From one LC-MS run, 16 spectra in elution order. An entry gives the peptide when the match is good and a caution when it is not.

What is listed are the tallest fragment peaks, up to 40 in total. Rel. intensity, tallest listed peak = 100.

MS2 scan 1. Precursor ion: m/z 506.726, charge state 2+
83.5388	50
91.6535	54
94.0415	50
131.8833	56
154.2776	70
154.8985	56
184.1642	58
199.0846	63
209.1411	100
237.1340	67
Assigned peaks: none
Best candidate: no reliable match
Neutral mass: 1011.437 Da

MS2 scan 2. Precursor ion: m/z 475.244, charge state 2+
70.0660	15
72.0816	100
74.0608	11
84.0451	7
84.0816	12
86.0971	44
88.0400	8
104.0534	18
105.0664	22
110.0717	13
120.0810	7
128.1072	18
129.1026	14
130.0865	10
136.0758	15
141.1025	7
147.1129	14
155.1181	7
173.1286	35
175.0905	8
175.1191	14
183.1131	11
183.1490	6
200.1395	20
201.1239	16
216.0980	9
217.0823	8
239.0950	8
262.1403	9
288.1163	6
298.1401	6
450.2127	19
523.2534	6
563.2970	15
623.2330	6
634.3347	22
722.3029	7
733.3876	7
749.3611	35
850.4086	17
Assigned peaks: y1 at 175.12, y4 at 563.30, y6 at 749.36, b2 at 201.12, b2-18 at 183.11, a2 at 173.13, imm. E-18 at 84.05, imm. L/I at 86.10, imm. M at 104.05
Best candidate: SLGEQLM[Oxidation]R (prob. 50%) / ISDSM[Oxidation]PRK (prob. 20%)
Neutral mass: 948.473 Da

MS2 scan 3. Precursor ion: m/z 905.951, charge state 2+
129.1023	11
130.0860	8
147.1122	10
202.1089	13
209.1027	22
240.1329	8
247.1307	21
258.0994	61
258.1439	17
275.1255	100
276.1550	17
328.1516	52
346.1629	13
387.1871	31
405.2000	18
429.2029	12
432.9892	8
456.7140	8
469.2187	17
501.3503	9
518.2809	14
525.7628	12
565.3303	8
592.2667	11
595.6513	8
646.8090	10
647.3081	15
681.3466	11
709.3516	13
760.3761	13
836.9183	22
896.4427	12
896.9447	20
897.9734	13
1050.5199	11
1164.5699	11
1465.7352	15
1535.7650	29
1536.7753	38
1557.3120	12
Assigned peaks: none
Best candidate: none found
Neutral mass: 1809.887 Da

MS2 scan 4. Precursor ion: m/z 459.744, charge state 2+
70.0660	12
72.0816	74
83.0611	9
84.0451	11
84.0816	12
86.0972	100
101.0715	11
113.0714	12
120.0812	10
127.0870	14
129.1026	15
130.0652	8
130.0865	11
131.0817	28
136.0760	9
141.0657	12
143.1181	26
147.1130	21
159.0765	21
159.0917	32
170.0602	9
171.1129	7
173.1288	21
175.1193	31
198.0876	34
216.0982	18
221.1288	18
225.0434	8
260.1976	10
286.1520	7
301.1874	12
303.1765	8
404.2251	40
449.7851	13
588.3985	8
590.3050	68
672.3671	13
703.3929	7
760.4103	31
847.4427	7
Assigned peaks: none
Best candidate: unassigned
Neutral mass: 917.473 Da

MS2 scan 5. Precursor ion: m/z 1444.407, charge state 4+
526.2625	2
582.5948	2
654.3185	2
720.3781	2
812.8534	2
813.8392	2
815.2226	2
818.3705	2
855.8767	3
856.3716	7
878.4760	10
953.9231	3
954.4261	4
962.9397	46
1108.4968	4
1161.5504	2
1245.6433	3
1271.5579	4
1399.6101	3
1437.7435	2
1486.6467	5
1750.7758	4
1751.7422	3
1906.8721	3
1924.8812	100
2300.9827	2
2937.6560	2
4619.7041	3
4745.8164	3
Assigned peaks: none
Best candidate: unknown
Neutral mass: 5773.599 Da

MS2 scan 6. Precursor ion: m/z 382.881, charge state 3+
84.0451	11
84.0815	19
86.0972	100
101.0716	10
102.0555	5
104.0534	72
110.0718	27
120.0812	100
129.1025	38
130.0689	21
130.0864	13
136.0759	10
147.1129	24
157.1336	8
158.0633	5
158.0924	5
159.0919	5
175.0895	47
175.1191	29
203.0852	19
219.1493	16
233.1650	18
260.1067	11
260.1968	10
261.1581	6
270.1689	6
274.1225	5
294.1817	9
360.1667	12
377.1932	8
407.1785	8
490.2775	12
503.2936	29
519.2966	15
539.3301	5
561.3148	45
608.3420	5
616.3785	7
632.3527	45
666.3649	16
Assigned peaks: none
Best candidate: no confident match
Neutral mass: 1145.621 Da

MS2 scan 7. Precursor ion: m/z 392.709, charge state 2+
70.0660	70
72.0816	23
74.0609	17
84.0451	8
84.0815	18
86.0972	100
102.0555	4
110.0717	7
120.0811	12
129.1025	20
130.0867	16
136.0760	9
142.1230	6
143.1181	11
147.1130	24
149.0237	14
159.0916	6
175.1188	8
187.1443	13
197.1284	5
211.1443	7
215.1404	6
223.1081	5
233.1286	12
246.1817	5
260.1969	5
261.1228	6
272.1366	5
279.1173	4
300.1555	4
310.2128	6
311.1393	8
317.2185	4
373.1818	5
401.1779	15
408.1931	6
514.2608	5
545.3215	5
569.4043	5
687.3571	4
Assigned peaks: none
Best candidate: no reliable match
Neutral mass: 783.403 Da

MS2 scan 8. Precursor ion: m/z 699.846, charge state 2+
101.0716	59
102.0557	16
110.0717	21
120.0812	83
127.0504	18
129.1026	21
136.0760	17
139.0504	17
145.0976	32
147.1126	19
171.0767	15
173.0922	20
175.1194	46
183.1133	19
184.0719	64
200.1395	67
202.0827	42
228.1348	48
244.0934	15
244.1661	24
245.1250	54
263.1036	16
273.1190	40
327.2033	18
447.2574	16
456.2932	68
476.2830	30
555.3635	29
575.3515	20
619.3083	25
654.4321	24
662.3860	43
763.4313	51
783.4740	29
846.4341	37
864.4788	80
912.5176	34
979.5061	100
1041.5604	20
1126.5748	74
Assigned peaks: none
Best candidate: unknown
Neutral mass: 1397.677 Da

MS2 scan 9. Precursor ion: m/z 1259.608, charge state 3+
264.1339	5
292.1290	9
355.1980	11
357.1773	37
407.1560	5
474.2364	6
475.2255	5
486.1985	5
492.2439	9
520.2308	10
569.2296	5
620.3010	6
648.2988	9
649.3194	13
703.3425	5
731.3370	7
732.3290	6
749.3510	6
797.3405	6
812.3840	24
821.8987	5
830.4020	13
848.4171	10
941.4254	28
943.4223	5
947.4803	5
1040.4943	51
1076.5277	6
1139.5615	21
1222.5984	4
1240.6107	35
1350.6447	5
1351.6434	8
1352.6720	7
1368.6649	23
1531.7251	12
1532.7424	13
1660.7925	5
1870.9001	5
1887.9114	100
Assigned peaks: none
Best candidate: not identified
Neutral mass: 3775.802 Da

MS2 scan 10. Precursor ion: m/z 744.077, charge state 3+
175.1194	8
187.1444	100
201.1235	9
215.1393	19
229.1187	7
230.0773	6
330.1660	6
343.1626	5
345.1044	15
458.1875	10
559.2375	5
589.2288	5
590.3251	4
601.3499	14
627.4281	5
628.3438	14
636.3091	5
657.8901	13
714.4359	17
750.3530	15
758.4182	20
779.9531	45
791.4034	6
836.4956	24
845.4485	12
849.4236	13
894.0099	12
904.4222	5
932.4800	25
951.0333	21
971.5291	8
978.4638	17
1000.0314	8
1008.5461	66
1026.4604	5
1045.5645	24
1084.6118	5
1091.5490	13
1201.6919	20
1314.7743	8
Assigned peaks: y5 at 590.33, y12 at 1314.77, y12^2 at 657.89, y13^2 at 714.44, y18^2 at 1008.55, b2 at 215.14, y17-17^2 at 971.53, y18-17^2 at 1000.03, a2 at 187.14
Best candidate: LTGMERDLVAIEAKLSDLQK (prob. 40%)
Neutral mass: 2229.209 Da

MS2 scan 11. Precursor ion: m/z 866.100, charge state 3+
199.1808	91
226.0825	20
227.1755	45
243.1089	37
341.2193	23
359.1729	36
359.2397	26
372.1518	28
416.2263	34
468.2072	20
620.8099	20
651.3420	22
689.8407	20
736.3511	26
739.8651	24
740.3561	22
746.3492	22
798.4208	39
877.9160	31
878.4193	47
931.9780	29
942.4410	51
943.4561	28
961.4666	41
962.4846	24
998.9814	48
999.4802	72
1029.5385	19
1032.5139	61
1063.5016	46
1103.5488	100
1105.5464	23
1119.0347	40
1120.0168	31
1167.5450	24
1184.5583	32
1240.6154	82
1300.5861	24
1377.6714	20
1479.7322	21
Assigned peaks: none
Best candidate: none found
Neutral mass: 2595.278 Da
Part of the spectrum fits: LLNQELEFETHHAAYFYEAIR [z=3] - b2 at 227.18, b3 at 341.22, y3 at 359.24, y5 at 651.34, y8 at 1032.51, y9 at 1103.55, y10 at 1240.62, y11 at 1377.67

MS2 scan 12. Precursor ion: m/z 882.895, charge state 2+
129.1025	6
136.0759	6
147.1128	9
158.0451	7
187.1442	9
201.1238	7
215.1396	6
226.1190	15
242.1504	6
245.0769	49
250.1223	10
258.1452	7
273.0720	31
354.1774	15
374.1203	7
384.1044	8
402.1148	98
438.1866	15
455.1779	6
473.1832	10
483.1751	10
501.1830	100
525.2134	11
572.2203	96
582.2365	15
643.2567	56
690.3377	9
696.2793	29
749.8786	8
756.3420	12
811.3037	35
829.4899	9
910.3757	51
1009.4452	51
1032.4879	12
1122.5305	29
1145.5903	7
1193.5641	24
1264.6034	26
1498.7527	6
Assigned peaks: none
Best candidate: not identified
Neutral mass: 1763.775 Da

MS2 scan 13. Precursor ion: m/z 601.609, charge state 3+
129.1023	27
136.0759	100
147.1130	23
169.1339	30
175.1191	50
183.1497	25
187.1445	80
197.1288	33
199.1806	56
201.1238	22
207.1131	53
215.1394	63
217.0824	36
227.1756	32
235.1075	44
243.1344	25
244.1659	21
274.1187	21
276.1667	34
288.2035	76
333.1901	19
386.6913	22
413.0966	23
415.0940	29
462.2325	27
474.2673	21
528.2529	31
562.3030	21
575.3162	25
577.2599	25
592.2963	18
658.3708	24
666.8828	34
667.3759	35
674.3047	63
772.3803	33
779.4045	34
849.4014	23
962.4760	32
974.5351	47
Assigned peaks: none
Best candidate: none found
Neutral mass: 1801.805 Da

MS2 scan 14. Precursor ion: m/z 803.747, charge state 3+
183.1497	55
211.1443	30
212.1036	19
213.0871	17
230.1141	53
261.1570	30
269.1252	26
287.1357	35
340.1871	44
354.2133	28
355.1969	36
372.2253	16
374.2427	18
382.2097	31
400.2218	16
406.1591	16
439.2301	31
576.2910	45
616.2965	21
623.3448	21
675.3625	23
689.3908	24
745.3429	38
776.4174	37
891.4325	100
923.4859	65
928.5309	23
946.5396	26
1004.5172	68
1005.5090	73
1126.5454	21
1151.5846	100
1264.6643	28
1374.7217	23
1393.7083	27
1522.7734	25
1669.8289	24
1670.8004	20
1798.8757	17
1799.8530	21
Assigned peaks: none
Best candidate: no reliable match
Neutral mass: 2408.219 Da

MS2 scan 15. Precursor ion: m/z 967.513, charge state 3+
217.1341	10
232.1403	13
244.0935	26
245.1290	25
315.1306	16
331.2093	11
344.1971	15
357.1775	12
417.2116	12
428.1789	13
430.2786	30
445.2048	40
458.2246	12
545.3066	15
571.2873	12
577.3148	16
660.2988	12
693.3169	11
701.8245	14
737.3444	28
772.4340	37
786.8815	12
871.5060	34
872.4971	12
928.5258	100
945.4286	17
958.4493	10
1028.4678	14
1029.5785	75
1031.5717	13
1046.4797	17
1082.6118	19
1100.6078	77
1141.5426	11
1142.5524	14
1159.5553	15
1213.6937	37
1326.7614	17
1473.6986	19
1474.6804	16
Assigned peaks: none
Best candidate: unknown
Neutral mass: 2899.517 Da
Part of the spectrum fits: SGSNVSQGDITIQDAVLLATGVNIDVVGR [z=3] - y2 at 232.14, y3 at 331.21, y4 at 430.28, b5 at 445.20, y5 at 545.31, b7 at 660.30, y7 at 772.43, y9 at 928.53, b10 at 945.43, b11 at 1046.48, y11 at 1100.61, b12 at 1159.56, y12 at 1213.69

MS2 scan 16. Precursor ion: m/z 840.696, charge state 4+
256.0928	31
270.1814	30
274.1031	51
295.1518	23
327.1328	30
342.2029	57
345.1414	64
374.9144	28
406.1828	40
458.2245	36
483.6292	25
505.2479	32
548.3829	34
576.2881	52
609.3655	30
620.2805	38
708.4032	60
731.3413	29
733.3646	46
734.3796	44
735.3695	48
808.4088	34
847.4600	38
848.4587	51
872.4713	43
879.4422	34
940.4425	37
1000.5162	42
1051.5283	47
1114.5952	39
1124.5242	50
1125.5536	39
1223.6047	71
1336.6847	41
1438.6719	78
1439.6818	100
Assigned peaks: none
Best candidate: unassigned
Neutral mass: 3358.755 Da

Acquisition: The protease used was trypsin. The fragmentation method was HCD.